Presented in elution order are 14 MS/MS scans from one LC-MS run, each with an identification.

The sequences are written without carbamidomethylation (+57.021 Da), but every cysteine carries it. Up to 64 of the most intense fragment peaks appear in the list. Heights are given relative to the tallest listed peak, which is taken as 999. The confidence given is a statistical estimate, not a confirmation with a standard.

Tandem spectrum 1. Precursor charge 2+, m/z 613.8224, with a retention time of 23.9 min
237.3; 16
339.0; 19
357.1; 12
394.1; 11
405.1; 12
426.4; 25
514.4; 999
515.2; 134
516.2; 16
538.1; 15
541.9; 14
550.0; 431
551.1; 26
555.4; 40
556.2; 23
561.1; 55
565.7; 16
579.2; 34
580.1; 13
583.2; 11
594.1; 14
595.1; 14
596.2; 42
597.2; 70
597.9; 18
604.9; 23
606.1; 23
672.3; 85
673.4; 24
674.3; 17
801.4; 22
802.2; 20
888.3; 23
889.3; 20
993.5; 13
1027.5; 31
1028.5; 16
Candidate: GAPLSEGPTAQAK (90%)
Monoisotopic mass: 1225.6303 Da
Cleavages seen: 4 of 12
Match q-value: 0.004
Observed mass: 1225.630 Da
What each peak is: b5 at 426.4; y11^2 at 550.0; b6 at 555.4; y6-18 at 597.2; precursor-18^2 at 604.9; y7 at 672.3; y7 13C at 673.4; y8 at 801.4; y9 at 888.3

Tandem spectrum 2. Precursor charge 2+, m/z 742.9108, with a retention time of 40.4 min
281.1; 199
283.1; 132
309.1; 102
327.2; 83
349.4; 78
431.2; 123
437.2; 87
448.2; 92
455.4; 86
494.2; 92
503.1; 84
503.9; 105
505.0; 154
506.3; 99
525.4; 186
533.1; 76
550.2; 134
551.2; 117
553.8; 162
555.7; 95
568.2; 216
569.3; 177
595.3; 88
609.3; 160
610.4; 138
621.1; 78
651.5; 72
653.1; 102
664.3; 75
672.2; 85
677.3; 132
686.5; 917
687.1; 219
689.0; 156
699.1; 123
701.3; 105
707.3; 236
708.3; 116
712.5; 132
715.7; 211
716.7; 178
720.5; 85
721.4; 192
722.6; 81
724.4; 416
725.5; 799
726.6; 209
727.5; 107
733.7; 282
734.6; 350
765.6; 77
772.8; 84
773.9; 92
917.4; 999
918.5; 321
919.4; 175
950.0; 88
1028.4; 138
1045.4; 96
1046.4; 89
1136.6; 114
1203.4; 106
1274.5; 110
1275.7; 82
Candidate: IPAGTQPGTTLVMAK (99%)
Monoisotopic mass: 1483.8069 Da
Cleavages seen: 6 of 14
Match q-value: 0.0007
Observed mass: 1483.807 Da
What each peak is: y3 at 349.4; y4-17 at 431.2; y4 at 448.2; b6-18 at 550.2; b6 at 568.2; y14^2 at 686.5; y9 at 917.4; y9 13C at 918.5; y10 at 1045.4; b12 at 1136.6; y13 at 1274.5

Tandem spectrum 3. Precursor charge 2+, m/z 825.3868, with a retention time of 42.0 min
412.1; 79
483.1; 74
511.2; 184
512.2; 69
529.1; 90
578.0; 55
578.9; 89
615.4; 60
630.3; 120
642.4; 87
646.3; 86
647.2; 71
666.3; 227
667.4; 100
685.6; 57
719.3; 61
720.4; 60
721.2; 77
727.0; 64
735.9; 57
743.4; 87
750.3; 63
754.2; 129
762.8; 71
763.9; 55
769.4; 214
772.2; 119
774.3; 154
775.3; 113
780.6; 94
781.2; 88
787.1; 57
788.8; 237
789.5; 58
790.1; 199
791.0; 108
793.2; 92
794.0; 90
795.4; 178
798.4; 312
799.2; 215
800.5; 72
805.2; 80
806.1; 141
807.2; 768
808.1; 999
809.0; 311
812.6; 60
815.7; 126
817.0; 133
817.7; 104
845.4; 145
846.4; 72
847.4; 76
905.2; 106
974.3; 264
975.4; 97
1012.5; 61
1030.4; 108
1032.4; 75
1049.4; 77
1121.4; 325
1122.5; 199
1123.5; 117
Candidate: EGDQVFEAQDEAAIK (90%)
Monoisotopic mass: 1648.7580 Da
Cleavages seen: 5 of 14
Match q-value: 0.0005
Observed mass: 1648.759 Da
What each peak is: b4-18 at 412.1; b5-18 at 511.2; b5 at 529.1; y6 at 646.3; y7 at 774.3; b7 at 805.2; y8 at 845.4; y8 13C at 846.4; y9 at 974.3; y9 13C at 975.4; y10 at 1121.4; y10 13C at 1122.5

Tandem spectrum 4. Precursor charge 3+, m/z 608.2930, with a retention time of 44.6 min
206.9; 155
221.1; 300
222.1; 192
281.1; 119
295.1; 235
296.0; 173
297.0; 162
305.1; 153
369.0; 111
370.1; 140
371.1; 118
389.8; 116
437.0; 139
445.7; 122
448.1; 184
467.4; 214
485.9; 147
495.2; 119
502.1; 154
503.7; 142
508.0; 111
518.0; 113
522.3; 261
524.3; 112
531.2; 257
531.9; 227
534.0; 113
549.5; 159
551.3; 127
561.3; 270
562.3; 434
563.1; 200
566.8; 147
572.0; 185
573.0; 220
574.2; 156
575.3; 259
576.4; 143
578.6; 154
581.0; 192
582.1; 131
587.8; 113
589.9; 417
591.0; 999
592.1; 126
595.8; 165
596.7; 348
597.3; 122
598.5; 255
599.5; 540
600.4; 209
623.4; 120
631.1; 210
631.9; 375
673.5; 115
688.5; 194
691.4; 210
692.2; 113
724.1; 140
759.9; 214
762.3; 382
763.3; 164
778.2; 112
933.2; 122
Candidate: KFADNEDLQAEWASAK (99%)
Monoisotopic mass: 1821.8533 Da
Cleavages seen: 5 of 15
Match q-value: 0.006
Observed mass: 1821.857 Da
What each peak is: y3 at 305.1; y8^2 at 445.7; b8^2 at 467.4; b9^2 at 531.2; y5 at 562.3; y5 13C at 563.1; b10^2 at 566.8; y6 at 691.4; y6 13C at 692.2; b13^2 at 759.9; y7 at 762.3; y7 13C at 763.3

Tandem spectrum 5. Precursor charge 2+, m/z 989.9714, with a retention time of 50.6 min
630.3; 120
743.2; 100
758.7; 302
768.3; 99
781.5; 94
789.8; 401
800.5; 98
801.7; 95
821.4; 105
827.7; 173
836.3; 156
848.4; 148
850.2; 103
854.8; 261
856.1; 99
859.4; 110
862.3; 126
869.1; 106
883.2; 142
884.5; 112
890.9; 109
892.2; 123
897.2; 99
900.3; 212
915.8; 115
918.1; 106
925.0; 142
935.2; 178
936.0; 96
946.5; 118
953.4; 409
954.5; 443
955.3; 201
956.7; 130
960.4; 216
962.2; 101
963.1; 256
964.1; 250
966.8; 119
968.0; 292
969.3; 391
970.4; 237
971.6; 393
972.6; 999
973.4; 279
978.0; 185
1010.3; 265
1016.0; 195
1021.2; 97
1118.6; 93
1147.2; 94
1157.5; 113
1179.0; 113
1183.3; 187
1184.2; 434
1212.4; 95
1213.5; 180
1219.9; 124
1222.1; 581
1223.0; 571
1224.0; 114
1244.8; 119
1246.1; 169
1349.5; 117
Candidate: LGICGEHGGEPSSVAFFSK (90%)
Monoisotopic mass: 1977.9255 Da
Cleavages seen: 3 of 18
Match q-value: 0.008
Observed mass: 1977.928 Da
What each peak is: b6 at 630.3; y15^2 or y7-17 at 768.3; y16^2 at 848.4; y9 at 969.3; y9 13C at 970.4; b10 at 1010.3; y13 at 1349.5

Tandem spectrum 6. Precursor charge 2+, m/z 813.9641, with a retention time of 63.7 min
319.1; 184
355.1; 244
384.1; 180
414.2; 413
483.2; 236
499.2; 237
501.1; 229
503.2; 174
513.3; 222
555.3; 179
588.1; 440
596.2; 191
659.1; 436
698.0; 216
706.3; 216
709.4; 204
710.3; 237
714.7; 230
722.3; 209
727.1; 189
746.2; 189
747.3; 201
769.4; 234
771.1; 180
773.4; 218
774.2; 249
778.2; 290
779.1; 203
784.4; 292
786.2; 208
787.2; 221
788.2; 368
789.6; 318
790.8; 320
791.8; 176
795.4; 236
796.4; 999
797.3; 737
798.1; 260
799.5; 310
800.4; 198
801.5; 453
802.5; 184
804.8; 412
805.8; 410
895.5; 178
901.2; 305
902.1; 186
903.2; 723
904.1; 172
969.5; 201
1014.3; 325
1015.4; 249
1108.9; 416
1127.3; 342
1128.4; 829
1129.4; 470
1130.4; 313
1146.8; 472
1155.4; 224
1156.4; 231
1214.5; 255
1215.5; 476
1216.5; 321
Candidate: AINLSPNSTLLAIGSR (95%)
Monoisotopic mass: 1625.9101 Da
Cleavages seen: 7 of 15
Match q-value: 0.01
Observed mass: 1625.914 Da
What each peak is: y3 at 319.1; a4 at 384.1; b5 at 499.2; y5 at 503.2; b6 at 596.2; b7 at 710.3; y15^2 at 778.2; precursor-18^2 at 804.8; y11 at 1128.4; y11 13C at 1129.4; y12 at 1215.5; y12 13C at 1216.5

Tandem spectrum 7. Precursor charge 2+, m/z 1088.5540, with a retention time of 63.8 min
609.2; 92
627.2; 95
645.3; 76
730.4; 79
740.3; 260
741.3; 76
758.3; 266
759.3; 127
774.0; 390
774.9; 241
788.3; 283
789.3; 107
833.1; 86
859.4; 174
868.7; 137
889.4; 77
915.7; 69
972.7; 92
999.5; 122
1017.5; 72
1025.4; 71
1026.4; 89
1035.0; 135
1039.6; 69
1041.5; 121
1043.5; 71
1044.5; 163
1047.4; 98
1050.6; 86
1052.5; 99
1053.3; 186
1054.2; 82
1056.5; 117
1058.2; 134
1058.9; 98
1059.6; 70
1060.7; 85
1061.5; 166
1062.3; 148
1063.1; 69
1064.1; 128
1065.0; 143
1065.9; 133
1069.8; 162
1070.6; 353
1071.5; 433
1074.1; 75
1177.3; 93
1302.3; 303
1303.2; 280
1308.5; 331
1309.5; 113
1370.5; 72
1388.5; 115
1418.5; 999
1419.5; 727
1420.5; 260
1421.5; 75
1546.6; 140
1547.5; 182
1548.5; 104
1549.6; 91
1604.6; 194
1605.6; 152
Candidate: MTLLLGEPGSGGSSTPSMVGAVK (99%)
Monoisotopic mass: 2175.0915 Da
Cleavages seen: 9 of 22
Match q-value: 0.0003
Observed mass: 2175.093 Da
What each peak is: a7 at 730.4; b7-18 at 740.3; b7-18 13C at 741.3; b7 at 758.3; b7 13C at 759.3; y17^2 at 774.0; y8 at 788.3; y8 13C at 789.3; y19^2 at 859.4; y9 at 889.4; y21^2 at 972.7; b10 at 999.5; b11 at 1056.5; y13 at 1177.3; b15-18 at 1370.5; b15 at 1388.5; y16 at 1418.5; y16 13C at 1419.5; y17 at 1547.5; y17 13C at 1548.5; y18 at 1604.6; y18 13C at 1605.6

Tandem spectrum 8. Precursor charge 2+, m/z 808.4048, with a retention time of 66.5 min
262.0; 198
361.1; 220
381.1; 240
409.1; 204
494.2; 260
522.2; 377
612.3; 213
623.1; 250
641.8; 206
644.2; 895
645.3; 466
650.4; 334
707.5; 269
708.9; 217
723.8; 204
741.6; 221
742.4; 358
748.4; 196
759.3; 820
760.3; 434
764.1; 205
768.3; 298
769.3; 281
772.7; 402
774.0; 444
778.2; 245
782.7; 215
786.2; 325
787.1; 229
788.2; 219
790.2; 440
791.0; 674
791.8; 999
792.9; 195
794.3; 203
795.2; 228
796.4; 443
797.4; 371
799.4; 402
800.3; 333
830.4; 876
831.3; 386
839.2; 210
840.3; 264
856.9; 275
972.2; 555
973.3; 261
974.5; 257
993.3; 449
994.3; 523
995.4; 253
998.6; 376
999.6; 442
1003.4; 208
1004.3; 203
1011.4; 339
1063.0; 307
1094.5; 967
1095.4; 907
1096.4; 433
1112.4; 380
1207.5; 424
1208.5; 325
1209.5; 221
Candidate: GFGFITYADPSVVDK (99%)
Monoisotopic mass: 1614.7930 Da
Cleavages seen: 7 of 14
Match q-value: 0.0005
Observed mass: 1614.795 Da
What each peak is: y2 or b3 at 262.0; y3 at 361.1; a4 at 381.1; b4 at 409.1; a5 at 494.2; b5 at 522.2; b6 at 623.1; y6 at 644.2; y6 13C at 645.3; y7 at 759.3; y7 13C at 760.3; b7-18 at 768.3; b7 at 786.2; precursor-18^2 at 799.4; y8 at 830.4; y8 13C at 831.3; b8-18 at 839.2; b9 at 972.2; b9 13C at 973.3; y9 at 993.3; y10 at 1094.5; y11 at 1207.5; y11 13C at 1208.5

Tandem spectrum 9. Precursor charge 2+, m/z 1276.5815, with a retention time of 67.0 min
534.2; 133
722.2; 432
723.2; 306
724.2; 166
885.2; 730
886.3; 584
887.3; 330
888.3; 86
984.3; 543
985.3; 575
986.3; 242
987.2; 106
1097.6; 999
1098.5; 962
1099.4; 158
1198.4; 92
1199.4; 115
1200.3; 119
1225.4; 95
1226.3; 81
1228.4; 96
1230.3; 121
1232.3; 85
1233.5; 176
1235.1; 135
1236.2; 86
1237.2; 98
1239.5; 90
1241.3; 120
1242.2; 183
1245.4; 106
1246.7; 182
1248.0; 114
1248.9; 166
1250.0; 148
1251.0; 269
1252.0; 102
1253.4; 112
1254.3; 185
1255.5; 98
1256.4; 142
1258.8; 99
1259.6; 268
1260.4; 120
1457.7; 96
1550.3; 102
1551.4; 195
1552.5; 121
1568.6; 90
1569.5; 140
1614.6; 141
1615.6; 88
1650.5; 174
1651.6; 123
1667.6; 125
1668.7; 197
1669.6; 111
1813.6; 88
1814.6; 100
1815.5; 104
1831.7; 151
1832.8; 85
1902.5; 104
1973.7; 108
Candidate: FATFIASSNGNDETIVYGMAQCR (90%)
Monoisotopic mass: 2551.1472 Da
Cleavages seen: 7 of 22
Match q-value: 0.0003
Observed mass: 2551.148 Da
What each peak is: y4 at 534.2; y6 at 722.2; y7 at 885.2; y8 at 984.3; y9 at 1097.6; y10 at 1198.4; b12 at 1225.4; b12 13C at 1226.3; b15 at 1568.6; b16 at 1667.6; b17-17 at 1813.6

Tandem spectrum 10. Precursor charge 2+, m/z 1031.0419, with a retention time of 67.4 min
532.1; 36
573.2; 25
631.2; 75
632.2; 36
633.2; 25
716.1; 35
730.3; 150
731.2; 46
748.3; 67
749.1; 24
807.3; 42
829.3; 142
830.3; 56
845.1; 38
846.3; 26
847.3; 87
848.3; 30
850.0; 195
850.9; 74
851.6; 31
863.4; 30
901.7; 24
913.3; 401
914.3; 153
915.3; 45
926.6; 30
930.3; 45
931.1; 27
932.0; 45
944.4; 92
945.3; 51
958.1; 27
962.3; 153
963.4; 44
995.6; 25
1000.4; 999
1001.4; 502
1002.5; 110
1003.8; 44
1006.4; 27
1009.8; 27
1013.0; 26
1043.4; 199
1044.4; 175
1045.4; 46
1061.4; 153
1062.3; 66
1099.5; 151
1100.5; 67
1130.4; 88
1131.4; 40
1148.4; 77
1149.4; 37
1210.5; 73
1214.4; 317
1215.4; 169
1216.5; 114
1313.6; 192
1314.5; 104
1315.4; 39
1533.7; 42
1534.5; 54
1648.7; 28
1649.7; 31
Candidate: VVTIDGYVDVSPNEEALLK (99%)
Monoisotopic mass: 2060.0678 Da
Cleavages seen: 8 of 18
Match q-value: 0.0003
Observed mass: 2060.069 Da
What each peak is: y5 at 573.2; b7-18 at 730.3; b7-18 13C at 731.2; b7 at 748.3; b7 13C at 749.1; b8-18 at 829.3; b8 at 847.3; b8 13C at 848.3; y8 at 913.3; y8 13C at 914.3; b9-18 at 944.4; b9-18 13C at 945.3; b9 at 962.3; b9 13C at 963.4; y9 at 1000.4; y9 13C at 1001.4; b10-18 at 1043.4; b10 at 1061.4; b10 13C at 1062.3; y10 at 1099.5; y10 13C at 1100.5; b11-18 at 1130.4; b11-18 13C at 1131.4; b11 at 1148.4; b11 13C at 1149.4; y11 at 1214.4; y11 13C at 1215.4; y12 at 1313.6; y12 13C at 1314.5; y14 at 1533.7; y15 at 1648.7; y15 13C at 1649.7

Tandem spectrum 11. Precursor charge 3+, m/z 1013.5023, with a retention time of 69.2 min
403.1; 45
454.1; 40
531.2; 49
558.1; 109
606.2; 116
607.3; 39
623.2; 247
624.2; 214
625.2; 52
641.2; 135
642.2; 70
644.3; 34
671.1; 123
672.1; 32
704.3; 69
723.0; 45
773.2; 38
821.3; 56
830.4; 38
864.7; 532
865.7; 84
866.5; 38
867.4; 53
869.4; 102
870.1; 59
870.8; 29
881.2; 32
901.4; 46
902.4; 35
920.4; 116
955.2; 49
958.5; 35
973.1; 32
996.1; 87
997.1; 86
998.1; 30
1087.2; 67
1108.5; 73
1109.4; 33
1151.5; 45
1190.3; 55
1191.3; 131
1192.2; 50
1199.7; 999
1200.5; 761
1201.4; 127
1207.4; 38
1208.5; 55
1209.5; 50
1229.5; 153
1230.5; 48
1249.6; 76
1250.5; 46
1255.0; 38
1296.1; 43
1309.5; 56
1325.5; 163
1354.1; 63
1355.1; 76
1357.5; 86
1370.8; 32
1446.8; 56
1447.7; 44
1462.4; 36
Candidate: GTPTNAVPGAQVSSLWYTGSYQELQANAK (90%)
Monoisotopic mass: 3037.4781 Da
Cleavages seen: 10 of 28
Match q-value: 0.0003
Observed mass: 3037.485 Da
What each peak is: y4 at 403.1; y5 at 531.2; b7-18 at 623.2; b7 at 641.2; b7 13C at 642.2; y6 at 644.3; y8 at 901.4; y19^2 at 1087.2; y10 at 1151.5; y22^2 at 1199.7; y11 at 1208.5; y11 13C at 1209.5; b26^2 at 1354.1; b28^2 at 1446.8

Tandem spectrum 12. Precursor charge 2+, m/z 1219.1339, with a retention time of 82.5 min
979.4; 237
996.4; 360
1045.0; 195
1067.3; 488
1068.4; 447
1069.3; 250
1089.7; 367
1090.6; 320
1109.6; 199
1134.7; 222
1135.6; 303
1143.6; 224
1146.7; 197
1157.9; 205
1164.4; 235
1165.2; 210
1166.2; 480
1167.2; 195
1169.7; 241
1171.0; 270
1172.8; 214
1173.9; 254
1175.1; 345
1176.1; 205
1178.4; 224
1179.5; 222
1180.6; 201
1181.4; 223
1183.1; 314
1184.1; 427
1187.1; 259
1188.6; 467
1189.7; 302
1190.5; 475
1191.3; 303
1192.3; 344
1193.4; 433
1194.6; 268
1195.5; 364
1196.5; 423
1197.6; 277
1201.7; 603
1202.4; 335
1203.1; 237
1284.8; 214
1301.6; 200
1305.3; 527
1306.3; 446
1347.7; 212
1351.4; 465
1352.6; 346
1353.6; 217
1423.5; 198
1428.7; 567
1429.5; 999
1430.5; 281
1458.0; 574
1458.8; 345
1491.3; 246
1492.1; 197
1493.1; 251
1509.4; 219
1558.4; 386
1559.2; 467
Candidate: GLLLLAEMSSAGNLATGDYTAAAVK (90%)
Monoisotopic mass: 2436.2570 Da
Cleavages seen: 6 of 24
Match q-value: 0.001
Observed mass: 2436.253 Da
What each peak is: y10 at 996.4; y11 at 1067.3; b12 at 1143.6; y24^2 at 1190.5; y14 at 1351.4; b15-18 at 1423.5; y16 at 1509.4

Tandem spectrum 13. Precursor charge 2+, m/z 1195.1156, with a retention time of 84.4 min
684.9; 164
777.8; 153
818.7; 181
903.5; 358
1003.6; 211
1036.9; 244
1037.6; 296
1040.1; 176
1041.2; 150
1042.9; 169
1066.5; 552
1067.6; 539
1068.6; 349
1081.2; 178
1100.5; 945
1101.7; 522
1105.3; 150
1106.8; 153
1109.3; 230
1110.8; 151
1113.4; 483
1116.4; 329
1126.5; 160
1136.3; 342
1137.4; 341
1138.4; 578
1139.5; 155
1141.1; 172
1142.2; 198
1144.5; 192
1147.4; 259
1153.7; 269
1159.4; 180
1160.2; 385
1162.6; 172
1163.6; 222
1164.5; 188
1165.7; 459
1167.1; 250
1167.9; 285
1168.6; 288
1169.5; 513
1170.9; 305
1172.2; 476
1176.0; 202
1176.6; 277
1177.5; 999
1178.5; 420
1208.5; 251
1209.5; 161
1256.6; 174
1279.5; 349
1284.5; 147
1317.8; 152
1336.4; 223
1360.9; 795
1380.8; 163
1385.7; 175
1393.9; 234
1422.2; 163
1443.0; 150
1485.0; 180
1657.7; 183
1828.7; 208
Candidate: YGLEVGLTNYAAAYCTGLLLAR (90%)
Monoisotopic mass: 2388.2148 Da
Cleavages seen: 6 of 21
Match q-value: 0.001
Observed mass: 2388.217 Da
What each peak is: y8 at 903.5; y9 at 1066.5; y21^2 at 1113.4; y11 at 1208.5; y11 13C at 1209.5; y12 at 1279.5; y15 at 1657.7

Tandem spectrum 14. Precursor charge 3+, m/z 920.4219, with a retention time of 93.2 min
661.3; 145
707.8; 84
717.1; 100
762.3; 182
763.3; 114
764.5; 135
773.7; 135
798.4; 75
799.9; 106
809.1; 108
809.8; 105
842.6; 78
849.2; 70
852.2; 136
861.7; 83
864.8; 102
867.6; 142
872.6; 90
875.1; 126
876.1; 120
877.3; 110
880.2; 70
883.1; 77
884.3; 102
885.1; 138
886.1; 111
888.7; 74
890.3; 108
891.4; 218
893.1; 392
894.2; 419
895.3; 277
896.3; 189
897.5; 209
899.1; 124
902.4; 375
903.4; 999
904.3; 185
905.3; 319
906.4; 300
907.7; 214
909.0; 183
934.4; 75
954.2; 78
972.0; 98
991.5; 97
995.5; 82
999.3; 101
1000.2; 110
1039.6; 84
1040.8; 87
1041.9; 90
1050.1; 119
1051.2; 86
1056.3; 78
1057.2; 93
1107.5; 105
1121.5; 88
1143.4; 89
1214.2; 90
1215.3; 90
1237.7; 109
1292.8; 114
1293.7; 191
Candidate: YITDEMLHAAAESLASYMTDEEIR (90%)
Monoisotopic mass: 2758.2466 Da
Cleavages seen: 5 of 23
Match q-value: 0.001
Observed mass: 2758.244 Da
What each peak is: y5 at 661.3; y12^2 or b13-18^2 at 707.8; y6 at 762.3; y6 13C at 763.3; b15^2 at 809.1; y7 at 893.1; b17^2 at 934.4; b18^2 at 999.3; b19^2 at 1050.1; b20^2 at 1107.5; y9 at 1143.4

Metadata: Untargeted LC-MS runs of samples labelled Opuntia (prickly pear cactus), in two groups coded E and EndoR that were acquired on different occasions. The protease used was trypsin. The spectra were recorded with CID fragmentation. Fragments were measured at unit resolution, so match them within 0.5 m/z.